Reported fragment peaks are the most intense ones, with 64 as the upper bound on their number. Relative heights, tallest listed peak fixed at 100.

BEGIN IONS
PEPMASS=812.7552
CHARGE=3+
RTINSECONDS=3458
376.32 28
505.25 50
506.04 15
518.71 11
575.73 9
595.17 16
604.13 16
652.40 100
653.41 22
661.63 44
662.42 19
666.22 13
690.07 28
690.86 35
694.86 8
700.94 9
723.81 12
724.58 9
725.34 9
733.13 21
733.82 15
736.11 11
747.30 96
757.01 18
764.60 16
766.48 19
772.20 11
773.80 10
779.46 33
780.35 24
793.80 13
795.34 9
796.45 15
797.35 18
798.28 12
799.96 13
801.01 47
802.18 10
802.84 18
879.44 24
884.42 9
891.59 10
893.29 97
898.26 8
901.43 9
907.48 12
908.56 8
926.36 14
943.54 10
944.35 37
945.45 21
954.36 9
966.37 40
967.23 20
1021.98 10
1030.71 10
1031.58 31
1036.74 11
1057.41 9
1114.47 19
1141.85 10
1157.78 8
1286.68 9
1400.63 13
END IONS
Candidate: [TMT6plex]-HDIAIQENGN[Deamidated]GLEYFEK[TMT6plex] [98%]
Formula: C103[13C]8H168N24[15N]2O35
Calculated monoisotopic mass: 2435.2374 Da
Share of listed intensity explained: 55%
Cleavages seen: 12 of 16
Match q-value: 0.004
Residues the ladder does not order: H1-I3, G9-N10, E13-Y14
Fragment assignments:
y1: 376.32
y2: 505.25
b7 2+: 518.71
b8 2+: 575.73
b3: 595.17
y3: 652.40
y3 M+1: 653.41
b10 2+: 661.63
b4: 666.22
y10 2+: 700.94
b12 2+: 747.30
b5: 779.46
y4-H2O: 797.35
b14 2+: 893.29
b6: 907.48
b6 M+1: 908.56
y5-H2O: 926.36
y5: 944.35
y5 M+1: 945.45
b15 2+: 966.37
b16-H2O 2+: 1021.98
y6: 1057.41
y7: 1114.47
y9: 1286.68
y10: 1400.63

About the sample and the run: The study's record names Homo sapiens and Mus musculus. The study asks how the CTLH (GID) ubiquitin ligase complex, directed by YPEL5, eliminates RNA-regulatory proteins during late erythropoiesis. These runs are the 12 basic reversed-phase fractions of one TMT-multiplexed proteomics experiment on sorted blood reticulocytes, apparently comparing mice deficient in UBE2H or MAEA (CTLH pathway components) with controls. Proteins were digested with trypsin. Dissociation method: CID. Fragments were measured at unit resolution, so match them within 0.5 m/z.